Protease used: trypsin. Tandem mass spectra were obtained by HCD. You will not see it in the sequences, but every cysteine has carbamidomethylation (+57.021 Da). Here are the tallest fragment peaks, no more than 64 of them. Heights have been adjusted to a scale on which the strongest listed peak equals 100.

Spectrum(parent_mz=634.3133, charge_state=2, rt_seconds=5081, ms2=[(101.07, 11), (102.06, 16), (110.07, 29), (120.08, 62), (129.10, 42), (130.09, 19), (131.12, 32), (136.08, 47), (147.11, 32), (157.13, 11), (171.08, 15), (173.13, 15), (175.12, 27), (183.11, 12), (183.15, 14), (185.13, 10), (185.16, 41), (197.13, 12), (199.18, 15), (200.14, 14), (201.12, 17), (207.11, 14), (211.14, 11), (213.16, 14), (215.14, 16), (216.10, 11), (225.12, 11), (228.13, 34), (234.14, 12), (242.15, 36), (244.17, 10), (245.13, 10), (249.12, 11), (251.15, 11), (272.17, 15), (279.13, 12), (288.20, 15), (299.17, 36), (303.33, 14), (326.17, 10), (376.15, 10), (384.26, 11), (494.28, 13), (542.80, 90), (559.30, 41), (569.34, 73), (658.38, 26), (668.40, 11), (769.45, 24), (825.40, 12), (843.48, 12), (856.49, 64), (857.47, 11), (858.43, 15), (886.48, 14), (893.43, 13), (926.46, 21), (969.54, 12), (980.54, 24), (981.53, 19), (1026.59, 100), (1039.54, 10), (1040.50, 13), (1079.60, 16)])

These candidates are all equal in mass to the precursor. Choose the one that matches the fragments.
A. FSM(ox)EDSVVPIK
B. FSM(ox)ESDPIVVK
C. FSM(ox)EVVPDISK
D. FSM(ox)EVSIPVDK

Answer: C (FSM(ox)EVVPDISK). Tally of matched b and y ions: 2 for A, 2 for B, 5 for C and 3 for D.

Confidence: 99%
Matched peaks: imm E at 102.06 | imm F at 120.08 | y1-H2O at 129.10 | y1-NH3 at 130.09 | y1 at 147.11 | a2 at 207.11 | y2 at 234.14 | y5 at 559.30 | y6 at 658.38 | y8 at 886.48